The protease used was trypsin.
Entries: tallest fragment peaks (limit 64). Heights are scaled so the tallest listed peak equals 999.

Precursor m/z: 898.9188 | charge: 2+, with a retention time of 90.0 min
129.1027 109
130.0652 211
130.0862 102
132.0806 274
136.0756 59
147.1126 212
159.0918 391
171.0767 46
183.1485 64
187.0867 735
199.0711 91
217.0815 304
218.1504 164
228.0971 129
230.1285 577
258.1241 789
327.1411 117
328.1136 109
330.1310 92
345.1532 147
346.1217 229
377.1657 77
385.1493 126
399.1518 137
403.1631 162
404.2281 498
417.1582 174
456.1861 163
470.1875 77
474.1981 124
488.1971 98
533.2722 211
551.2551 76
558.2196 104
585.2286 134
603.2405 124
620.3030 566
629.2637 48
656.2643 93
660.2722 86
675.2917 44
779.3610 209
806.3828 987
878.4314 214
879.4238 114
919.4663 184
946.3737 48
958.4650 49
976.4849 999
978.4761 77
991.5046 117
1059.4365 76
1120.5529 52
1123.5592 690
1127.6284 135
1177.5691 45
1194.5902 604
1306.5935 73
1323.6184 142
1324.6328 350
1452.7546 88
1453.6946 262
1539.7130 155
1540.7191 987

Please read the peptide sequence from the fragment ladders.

The precursor has m/z 898.9188 and charge 2+, which gives a neutral mass of 1795.823 Da.

For the y series, read from the C-terminus and start from water plus a proton (19.018):
y1 147.1126: +128.0948 = K
y2 218.1504: +71.0378 = A
y3 404.2281: +186.0777 = W
y4 533.2722: +129.0441 = E
y5 620.3030: +87.0308 = S
y6 806.3828: +186.0798 = W
y7 919.4663: +113.0835 = L/I
y8 976.4849: +57.0186 = G
y9 1123.5592: +147.0743 = F
y10 1194.5902: +71.0310 = A
y? 1539.7130: +345.1228 = residues left unassigned
Beyond the last y ion, up to the whole peptide (MH+): 257.12 = a gap that may be A + W, or E + Q (this step gives no order)

b ladder, read from the N-terminal end, beginning with a proton (1.007):
b2 258.1241: +257.1168 = a gap that may be A + W, or E + Q (this step gives no order)
b3 345.1532: +87.0291 = S
b4 474.1981: +129.0449 = E
b5 603.2405: +129.0424 = E

Together the steps give {257.1168}SEEAFGLWSEWAK, with each open stretch written as its mass. Any L could be I.

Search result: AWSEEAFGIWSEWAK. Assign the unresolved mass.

257.1168 Da is AW, whose residues add up to 257.116.
Total: 1795.821 Da calculated, 1795.823 Da from the precursor.

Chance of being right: 0.99
Identified fragments:
- y1, 147.1126
- y2, 218.1504
- y3, 404.2281
- y4, 533.2722
- y5, 620.3030
- y6, 806.3828
- y7, 919.4663
- y8, 976.4849
- y9, 1123.5592
- y10, 1194.5902
- y13, 1539.7130
- b2, 258.1241
- b3, 345.1532
- b4, 474.1981
- b5, 603.2405
- y1-18, 129.1027
- y1-17, 130.0862
- y8-18, 958.4650
- y10-17, 1177.5691
- y11-17, 1306.5935
- b3-18, 327.1411
- b4-18, 456.1861
- b5-18, 585.2286
- b6-18, 656.2643
- a2, 230.1285
- SE-18 internal, 199.0711
- SE internal, 217.0815
- SEE-18 internal, 328.1136
- EEA internal, 330.1310
- SEE internal, 346.1217
- WSE-18 internal, 385.1493
- WSE internal, 403.1631
- SEEA internal, 417.1582
- immonium W, 159.0918